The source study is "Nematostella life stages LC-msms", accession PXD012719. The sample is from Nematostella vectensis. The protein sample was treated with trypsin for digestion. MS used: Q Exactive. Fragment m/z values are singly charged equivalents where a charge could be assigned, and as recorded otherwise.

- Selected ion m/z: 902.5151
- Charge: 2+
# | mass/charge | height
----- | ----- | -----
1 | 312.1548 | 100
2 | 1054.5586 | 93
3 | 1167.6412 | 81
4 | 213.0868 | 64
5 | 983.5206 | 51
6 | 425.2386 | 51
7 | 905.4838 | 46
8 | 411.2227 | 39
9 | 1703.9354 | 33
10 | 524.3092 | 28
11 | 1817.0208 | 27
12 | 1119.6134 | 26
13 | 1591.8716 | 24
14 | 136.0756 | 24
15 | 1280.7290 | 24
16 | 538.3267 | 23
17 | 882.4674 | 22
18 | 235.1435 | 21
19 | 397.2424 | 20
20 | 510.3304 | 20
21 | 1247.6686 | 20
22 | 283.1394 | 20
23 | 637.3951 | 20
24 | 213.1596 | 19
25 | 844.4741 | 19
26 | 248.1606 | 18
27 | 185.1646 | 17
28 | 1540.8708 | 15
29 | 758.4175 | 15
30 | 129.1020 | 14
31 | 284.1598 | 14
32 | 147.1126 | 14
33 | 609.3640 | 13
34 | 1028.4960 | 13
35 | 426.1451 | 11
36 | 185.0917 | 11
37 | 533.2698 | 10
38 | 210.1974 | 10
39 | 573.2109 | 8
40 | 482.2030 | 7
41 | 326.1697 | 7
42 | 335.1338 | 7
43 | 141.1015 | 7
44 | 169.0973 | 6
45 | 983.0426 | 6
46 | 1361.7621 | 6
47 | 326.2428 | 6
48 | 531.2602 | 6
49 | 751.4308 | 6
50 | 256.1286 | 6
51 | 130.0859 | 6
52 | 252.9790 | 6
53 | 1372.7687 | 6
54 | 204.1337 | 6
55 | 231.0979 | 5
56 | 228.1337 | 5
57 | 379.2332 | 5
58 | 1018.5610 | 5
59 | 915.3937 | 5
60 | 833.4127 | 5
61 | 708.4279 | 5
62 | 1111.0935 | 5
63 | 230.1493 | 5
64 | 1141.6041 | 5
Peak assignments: {"y1": 147.1126, "y2": 248.1606, "y3": 411.2227, "y6": 751.4308, "y7": 882.4674, "y8": 983.5206, "y9": 1054.5586, "y14": 1591.8716, "b2": 213.1596, "b4": 425.2386, "b5": 524.3092, "b6": 637.3951, "b11": 1167.6412, "b12": 1280.7290, "y1-H2O": 129.1020, "y1-NH3": 130.0859, "y2-H2O": 230.1493, "y15-NH3²⁺": 844.4741, "a2": 185.1646, "a4": 397.2424, "int PD-CO": 185.0917, "int PD": 213.0868, "int NI": 228.1337, "int PDV": 312.1548, "int LPD": 326.1697, "int VLL": 326.2428, "int PDVLL": 538.3267, "int PDVLLA": 609.3640, "immonium Y": 136.0756}
Peptide: VLPDVLLATMNILYTK (very high, 99%)
PTMs: none
Formula: C84H142N18O23S
Precursor error: -3.3 ppm
Intensity explained: 66%
Bonds covered: 13 of 15
Order taken from the database: V1-L2, P3-D4